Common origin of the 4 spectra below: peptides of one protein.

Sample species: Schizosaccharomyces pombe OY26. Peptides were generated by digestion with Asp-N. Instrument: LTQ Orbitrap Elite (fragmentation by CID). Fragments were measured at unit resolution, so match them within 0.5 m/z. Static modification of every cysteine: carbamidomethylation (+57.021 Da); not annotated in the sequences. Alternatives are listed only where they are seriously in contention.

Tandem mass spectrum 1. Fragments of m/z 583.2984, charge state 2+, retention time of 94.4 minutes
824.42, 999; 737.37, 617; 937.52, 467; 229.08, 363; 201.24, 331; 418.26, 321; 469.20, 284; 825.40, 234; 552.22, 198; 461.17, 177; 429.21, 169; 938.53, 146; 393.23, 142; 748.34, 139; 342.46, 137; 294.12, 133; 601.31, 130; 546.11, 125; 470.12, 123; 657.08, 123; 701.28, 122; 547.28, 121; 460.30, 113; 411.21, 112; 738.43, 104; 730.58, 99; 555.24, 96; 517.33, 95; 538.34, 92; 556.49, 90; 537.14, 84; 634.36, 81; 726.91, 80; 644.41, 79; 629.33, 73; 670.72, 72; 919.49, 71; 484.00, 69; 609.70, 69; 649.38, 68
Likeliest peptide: DLLSYGVHVY - confident, 99%
Fragment matches:
| m/z | ion |
|---|---|
| 418.26 | y3 |
| 517.33 | y4 |
| 737.37 | y6 |
| 824.42 | y7 |
| 937.52 | y8 |
| 469.20 | y8^2 |
| 229.08 | b2 |
| 429.21 | b4 |
| 649.38 | b6 |
| 748.34 | b7 |
| 919.49 | y8-H2O |
| 460.30 | y8-H2O^2 |
| 411.21 | b4-H2O |
| 201.24 | a2 |
| 738.43 | y6+i |
| 825.40 | y7+i |
| 938.53 | y8+i |

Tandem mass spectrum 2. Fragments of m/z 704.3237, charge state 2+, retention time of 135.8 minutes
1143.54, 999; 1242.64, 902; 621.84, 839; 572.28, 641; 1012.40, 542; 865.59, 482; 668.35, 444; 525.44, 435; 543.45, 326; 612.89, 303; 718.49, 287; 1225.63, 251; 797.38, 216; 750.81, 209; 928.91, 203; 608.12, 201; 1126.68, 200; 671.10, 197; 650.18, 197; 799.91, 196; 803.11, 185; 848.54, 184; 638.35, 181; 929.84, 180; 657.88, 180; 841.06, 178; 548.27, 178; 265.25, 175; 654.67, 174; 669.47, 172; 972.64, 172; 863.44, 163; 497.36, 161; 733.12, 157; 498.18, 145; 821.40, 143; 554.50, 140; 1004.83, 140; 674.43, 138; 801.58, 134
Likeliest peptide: DNGFNGLFFMVF - confident, 99%
Fragment matches:
| m/z | ion |
|---|---|
| 265.25 | y2 |
| 543.45 | y4 |
| 548.27 | b5 |
| 718.49 | b7 |
| 865.59 | b8 |
| 1012.40 | b9 |
| 1143.54 | b10 |
| 1242.64 | b11 |
| 525.44 | y4-H2O |
| 848.54 | b8-NH3 |
| 1225.63 | b11-NH3 |

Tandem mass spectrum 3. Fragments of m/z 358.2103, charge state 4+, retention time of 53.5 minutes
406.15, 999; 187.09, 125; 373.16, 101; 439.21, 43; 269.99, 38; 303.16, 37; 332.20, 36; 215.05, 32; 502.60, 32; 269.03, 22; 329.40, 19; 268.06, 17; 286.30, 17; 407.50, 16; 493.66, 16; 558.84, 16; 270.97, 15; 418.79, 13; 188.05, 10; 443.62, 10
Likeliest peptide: DVVLEKKMALQR - confident, 99%
Fragment matches:
| m/z | ion |
|---|---|
| 303.16 | y2 |
| 502.60 | y8^2 |
| 373.16 | y9^3 |
| 406.15 | y10^3 |
| 439.21 | y11^3 |
| 215.05 | b2 |
| 187.09 | a2 |

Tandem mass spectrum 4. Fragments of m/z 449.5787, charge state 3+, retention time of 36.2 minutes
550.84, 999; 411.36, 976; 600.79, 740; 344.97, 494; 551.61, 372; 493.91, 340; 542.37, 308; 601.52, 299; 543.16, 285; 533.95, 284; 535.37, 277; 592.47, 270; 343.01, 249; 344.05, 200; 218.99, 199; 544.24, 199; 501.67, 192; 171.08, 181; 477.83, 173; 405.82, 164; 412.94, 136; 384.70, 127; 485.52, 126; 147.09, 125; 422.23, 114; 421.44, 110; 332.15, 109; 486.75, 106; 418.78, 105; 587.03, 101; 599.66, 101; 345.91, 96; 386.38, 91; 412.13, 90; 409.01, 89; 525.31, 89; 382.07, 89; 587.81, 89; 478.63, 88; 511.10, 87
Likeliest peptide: DMNKSNRKLLQ - confident, 99%
Fragment matches:
| m/z | ion |
|---|---|
| 147.09 | y1 |
| 386.38 | y6^2 |
| 493.91 | y8^2 |
| 550.84 | y9^2 |
| 411.36 | y10^3 |
| 600.79 | b10^2 |
| 343.01 | b3-H2O |
| 218.99 | a2 |

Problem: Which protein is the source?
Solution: Tripeptidyl-peptidase 2 homolog (tpp2, Q9UT05).

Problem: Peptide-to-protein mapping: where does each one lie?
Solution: DMNKSNRKLLQ (141-151), DLLSYGVHVY (246-255), DNGFNGLFFMVF (852-863), DVVLEKKMALQR (1089-1100).

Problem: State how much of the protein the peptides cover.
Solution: 4% coverage, from 45 of 1218 residues.